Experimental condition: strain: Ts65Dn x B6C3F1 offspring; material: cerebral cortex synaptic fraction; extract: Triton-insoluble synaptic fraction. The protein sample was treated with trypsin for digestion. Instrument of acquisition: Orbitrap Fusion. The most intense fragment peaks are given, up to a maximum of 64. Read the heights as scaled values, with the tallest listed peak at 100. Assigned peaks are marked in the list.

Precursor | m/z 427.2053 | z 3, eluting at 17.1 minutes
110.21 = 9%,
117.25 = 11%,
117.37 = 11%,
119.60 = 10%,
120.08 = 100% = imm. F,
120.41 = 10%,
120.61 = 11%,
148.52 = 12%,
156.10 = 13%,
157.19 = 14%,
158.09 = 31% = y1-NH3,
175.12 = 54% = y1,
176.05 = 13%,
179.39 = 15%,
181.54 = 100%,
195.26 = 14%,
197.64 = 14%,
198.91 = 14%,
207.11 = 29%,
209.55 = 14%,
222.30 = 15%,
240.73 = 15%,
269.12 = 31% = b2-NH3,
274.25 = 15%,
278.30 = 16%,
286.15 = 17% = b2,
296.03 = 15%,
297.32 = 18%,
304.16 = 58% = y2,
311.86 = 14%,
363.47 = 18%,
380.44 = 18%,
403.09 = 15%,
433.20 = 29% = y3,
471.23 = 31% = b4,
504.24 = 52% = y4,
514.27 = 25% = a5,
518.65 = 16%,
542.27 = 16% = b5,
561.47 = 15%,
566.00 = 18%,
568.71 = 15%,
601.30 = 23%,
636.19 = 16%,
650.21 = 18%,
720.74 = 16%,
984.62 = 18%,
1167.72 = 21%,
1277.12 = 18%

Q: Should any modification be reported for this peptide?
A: No, none to report.

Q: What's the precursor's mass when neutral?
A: Neutral mass = 3 × (m/z − 1.00728) = 1278.594 Da.

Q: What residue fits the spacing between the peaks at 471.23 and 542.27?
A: Observed 71.04, residue mass 71.04, matched to alanine (A).

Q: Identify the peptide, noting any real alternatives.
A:
1. ERQGASFAEER | high

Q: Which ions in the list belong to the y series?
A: y1, y2, y3 and y4.

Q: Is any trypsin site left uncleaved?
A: The count is 1, after R2.

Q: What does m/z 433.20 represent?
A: m/z 433.20 = y3; the last 3 residues (EER), charge 1+.